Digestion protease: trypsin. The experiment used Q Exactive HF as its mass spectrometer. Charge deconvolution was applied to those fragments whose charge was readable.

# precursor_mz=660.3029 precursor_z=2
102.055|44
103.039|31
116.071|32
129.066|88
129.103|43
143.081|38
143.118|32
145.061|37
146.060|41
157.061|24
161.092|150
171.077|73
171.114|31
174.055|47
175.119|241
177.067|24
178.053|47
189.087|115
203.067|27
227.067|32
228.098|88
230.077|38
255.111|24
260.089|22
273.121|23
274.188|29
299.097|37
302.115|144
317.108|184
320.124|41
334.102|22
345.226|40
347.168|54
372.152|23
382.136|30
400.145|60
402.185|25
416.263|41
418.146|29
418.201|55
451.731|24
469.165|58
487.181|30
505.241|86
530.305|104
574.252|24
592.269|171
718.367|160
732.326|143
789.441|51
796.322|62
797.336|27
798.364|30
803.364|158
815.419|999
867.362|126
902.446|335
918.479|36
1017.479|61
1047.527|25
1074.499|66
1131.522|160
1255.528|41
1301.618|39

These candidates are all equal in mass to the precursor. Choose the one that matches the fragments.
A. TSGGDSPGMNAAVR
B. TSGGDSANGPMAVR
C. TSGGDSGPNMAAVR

The answer is TSGGDSPGMNAAVR, option A.

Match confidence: 0.99
Annotation: 175.119 is y1, 274.188 is y2, 345.226 is y3, 416.263 is y4, 530.305 is y5, 718.367 is y7, 815.419 is y8, 902.446 is y9, 451.731 is y9²⁺, 1017.479 is y10, 1074.499 is y11, 1131.522 is y12, 189.087 is b2, 171.077 is b2-H2O, 228.098 is b3-H2O, 400.145 is b5-H2O, 487.181 is b6-H2O, 161.092 is a2, 143.081 is int AA, 143.118 is int AV-CO, 145.061 is int SG, 171.114 is int AV, 203.067 is int DS, 230.077 is int GGD, 260.089 is int GDS, 317.108 is int SGGD